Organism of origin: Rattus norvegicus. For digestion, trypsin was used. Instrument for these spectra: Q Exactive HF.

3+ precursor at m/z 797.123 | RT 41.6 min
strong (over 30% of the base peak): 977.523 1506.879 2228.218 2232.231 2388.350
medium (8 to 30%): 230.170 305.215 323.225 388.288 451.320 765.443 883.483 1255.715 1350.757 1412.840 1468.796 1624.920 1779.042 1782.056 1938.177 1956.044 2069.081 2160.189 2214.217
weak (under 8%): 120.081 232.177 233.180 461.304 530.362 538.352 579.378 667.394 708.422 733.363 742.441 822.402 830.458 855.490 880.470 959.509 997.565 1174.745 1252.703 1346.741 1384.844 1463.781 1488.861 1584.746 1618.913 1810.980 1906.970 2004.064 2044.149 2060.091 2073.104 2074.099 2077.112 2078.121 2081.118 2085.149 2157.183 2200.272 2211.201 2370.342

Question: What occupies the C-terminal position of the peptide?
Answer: Lysine, written K.

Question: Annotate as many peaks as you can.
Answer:
451.320 → y_1 +K(tmtpro)
579.378 → y_2 +Q
708.422 → y_3 +E
765.443 → y_4 +G
880.470 → y_5 +D
977.523 → y_6 +P
1506.879 → y_8 +PK(tmtpro)
883.483 → b_5
1412.840 → b_7 +PK(tmtpro)
1624.920 → b_9 +PD
1810.980 → b_11 +GE
959.509 → y_6-H2O
1488.861 → y_8-H2O
855.490 → a_5
1384.844 → a_7
742.441 → int PK(tmtpro)PD
120.081 → imm(F)
305.215 → tag ion

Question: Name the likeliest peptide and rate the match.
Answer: STFDK(tmtpro)PK(tmtpro)PDGEQK(tmtpro) (firm, 99%)

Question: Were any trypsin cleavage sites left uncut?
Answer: No site was missed.

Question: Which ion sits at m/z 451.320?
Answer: m/z 451.320, ion y_1, the last residue (K), charge 1+.

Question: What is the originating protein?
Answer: Neurabin-1 (Ppp1r9a, O35867), residues 32 to 44.